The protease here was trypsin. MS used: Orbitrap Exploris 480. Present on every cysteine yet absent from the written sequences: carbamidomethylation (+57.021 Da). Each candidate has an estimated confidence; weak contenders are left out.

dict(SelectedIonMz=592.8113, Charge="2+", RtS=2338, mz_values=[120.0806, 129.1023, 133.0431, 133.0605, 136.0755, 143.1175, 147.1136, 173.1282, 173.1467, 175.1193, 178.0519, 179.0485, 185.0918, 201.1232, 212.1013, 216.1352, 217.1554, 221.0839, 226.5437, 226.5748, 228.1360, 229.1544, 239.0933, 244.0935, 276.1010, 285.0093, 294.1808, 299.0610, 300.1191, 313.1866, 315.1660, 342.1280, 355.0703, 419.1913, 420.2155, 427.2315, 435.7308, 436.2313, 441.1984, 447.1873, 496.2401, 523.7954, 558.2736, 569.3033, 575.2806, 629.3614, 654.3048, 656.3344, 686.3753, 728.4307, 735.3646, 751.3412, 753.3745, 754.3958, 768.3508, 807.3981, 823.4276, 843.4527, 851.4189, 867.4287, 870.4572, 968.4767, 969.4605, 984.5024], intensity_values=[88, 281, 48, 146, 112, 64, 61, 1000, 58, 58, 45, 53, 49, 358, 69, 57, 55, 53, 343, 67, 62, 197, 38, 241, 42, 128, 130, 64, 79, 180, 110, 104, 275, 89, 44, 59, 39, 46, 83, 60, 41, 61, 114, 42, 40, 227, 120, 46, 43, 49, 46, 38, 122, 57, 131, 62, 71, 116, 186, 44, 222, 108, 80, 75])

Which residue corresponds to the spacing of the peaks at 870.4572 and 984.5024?
Gap 114.0452: asparagine (N), residue mass 114.0429.

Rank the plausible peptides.
1. SINPSKPDEVV | 99%

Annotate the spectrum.
173.1282	a2
201.1232	b2
870.4572	y8
313.1866	int PSK
654.3048	int PSKPDE
558.2736	y5
315.1660	b3
968.4767	b9
342.1280	int PDE
441.1984	int PDEV
984.5024	y9
427.2315	int NPSK
217.1554	y2
420.2155	b8^2
686.3753	y6
435.7308	y8^2

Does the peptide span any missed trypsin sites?
No.

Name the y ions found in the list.
y2, y5, y6, y8 and y9.

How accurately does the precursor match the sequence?
The expected m/z is 592.8115, making the error -0.4 ppm.